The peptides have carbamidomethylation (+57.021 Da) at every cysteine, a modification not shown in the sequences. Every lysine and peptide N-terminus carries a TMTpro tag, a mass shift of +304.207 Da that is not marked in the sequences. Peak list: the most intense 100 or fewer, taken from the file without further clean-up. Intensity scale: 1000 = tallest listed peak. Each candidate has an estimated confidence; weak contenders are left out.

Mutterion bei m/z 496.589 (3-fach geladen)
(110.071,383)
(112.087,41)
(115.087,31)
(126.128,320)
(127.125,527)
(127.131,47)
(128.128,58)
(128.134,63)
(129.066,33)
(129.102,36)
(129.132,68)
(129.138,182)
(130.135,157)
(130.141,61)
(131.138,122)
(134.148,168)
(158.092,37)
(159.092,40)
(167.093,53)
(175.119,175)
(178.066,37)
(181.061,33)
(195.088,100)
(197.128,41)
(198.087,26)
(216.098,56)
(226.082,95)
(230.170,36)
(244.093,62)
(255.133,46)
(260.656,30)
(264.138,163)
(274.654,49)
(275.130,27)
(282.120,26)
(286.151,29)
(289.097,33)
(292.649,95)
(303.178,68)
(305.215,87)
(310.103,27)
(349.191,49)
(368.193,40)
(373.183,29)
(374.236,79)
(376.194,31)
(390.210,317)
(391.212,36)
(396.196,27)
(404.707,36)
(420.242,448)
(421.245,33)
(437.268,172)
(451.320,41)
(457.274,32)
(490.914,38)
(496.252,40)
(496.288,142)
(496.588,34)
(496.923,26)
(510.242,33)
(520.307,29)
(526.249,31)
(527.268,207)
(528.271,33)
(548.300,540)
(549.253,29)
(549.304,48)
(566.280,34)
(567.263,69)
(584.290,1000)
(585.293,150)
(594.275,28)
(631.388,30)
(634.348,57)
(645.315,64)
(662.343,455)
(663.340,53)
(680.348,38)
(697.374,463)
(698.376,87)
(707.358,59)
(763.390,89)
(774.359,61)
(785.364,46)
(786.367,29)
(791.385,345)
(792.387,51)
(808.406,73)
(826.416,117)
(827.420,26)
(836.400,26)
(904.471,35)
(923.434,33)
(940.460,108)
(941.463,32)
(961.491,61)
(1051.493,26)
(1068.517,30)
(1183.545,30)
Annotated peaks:
175.119 → y1+ +R
303.178 → y2+ +Q
390.210 → y3+ +S
527.268 → y4+ +H
264.138 → y4++
584.290 → y5+ +G
292.649 → y5++
697.374 → y6+ +L
349.191 → y6++
826.416 → y7+ +E
940.460 → y8+ +N
1068.517 → y9+ +Q
420.242 → b1+ +N[+0.9840]
548.300 → b2+ +Q
662.343 → b3+ +N
791.385 → b4+ +E
904.471 → b5+ +L
961.491 → b6+ +G
158.092 → y1-NH3+
286.151 → y2-NH3+
373.183 → y3-NH3+
510.242 → y4-NH3+
255.133 → y4-H2O++
566.280 → y5-H2O+
567.263 → y5-NH3+
680.348 → y6-NH3+
808.406 → y7-H2O+
404.707 → y7-H2O++
923.434 → y8-NH3+
1051.493 → y9-NH3+
526.249 → y9-NH3++
645.315 → b3-NH3+
774.359 → b4-NH3+
520.307 → a2+
634.348 → a3+
763.390 → a4+
490.914 → prec-NH3+++
496.588 → prec+++
167.093 → internal-GH-CO
195.088 → internal-GH
198.087 → internal-SQ-H2O
216.098 → internal-SQ
226.082 → internal-NE-H2O
244.093 → internal-NE
282.120 → internal-GHS
110.071 → imm. H
112.087 → imm. R-NH3
305.215 → tag ion
126.128 → reporter
127.125 → reporter
127.131 → reporter
128.128 → reporter
128.134 → reporter
129.132 → reporter
129.138 → reporter
130.135 → reporter
130.141 → reporter
131.138 → reporter
134.148 → reporter
391.212 → y3+ isotope
421.245 → b1+ isotope
496.923 → prec+++ isotope
528.271 → y4+ isotope
549.304 → b2+ isotope
585.293 → y5+ isotope
698.376 → y6+ isotope
792.387 → b4+ isotope
827.420 → y7+ isotope
941.463 → y8+ isotope
Peptide matches: {"N[+0.9840]QNELGHSQR": "99%"}
Molecular formula: C54[13C]7H99N19[15N]2O22 | Cleavages seen: 9 of 9 | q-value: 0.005 | From protein: Sideroflexin-2 (Sfxn2, Q925N2) | Measured neutral mass: 1486.745 Da | Order not shown by the fragments: none

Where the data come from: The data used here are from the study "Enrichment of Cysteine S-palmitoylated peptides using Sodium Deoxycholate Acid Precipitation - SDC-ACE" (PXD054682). Species listed for the study: Acyrthosiphon pisum and Mus musculus. Sample conditions: material: tissue membrane protein fraction (pooled TMT mix of six tissues); tmt channels: kidney, heart, brain, liver, brown adipose tissue, white adipose tissue (2 replicates each), tissue mixture; extract: SDC-ACE enriched de-palmitoylated peptides; method: TMTpro labelling, high pH RP fractionation, Orbitrap Exploris 480, HCD; fraction: high pH fraction 05. Proteins were proteolysed with trypsin. Spectra were acquired by HCD fragmentation.